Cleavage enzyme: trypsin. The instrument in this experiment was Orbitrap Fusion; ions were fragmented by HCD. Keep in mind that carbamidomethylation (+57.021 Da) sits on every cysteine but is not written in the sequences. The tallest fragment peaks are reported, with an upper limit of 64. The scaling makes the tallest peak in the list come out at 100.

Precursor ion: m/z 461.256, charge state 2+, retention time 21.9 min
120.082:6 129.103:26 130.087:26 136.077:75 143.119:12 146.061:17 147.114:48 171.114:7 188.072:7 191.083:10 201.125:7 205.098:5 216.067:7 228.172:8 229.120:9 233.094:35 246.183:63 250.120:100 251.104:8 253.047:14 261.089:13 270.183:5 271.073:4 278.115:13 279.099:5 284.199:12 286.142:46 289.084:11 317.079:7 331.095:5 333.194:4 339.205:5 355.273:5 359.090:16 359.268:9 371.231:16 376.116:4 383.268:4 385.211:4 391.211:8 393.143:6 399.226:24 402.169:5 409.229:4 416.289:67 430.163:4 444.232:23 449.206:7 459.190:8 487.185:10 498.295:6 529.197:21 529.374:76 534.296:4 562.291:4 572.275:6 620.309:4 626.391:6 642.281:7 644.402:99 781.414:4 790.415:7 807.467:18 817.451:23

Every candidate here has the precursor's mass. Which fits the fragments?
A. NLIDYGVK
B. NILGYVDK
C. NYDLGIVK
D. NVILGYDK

Answer: C
Matched b and y ions per candidate: 3 for A, 2 for B, 9 for C and 2 for D.

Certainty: 99%
Interpreted peaks:
  147.114 y1
  246.183 y2
  359.268 y3
  416.289 y4
  529.374 y5
  644.402 y6
  807.467 y7
  278.115 b2
  393.143 b3
  129.103 y1-H2O
  130.087 y1-NH3
  228.172 y2-H2O
  626.391 y6-H2O
  261.089 b2-NH3
  376.116 b3-NH3
  250.120 a2
  143.119 LG-CO internal
  171.114 LG internal
  201.125 DL-CO internal
  229.120 DL internal
  251.104 YD-CO internal
  270.183 GIV internal
  279.099 YD internal
  284.199 LGI internal
  286.142 DLG internal
  383.268 LGIV internal
  399.226 DLGI internal
  449.206 YDLG internal
  136.077 imm Y